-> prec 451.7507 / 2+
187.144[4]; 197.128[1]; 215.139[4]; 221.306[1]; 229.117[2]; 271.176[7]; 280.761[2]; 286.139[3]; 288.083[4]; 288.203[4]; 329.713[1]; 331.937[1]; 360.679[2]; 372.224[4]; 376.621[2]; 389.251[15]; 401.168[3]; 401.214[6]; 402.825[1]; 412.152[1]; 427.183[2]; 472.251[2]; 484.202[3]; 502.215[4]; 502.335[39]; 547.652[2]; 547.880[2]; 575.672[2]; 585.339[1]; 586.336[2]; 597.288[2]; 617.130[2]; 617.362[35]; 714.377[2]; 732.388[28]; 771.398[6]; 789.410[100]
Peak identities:
187.14  internal-LT-CO
197.13  internal-LT-H2O
215.14  internal-LT
229.12  internal-DL
271.18  y2-NH3
286.14  b3
288.08  internal-GDD
288.20  y2
372.22  y3-NH3
389.25  y3
401.17  b4
502.34  y4
597.29  b6-H2O
617.36  y5
714.38  y6-H2O
732.39  y6
771.40  y7-H2O
789.41  y7
Proposed peptides:
* LGDDLTIR: very high, 99%
Modified residues: none; Chemical formula: C38H67N11O14; Calculated monoisotopic mass: 901.4869 Da; Precursor error: -0.1 ppm; Share of listed intensity explained: 87%; Source protein: arsenite-transporting ATPase (CT0980, Q8KDR5); Location: 352-359; Species: Chlorobaculum tepidum; Order not fixed by the main ion series: I7-R8

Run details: Sample source (organism): Chlorobaculum tepidum TLS. The sample: material: whole cell lysate; time: 20 hours post incubation. The digest was prepared with trypsin. Fragmentation | HCD.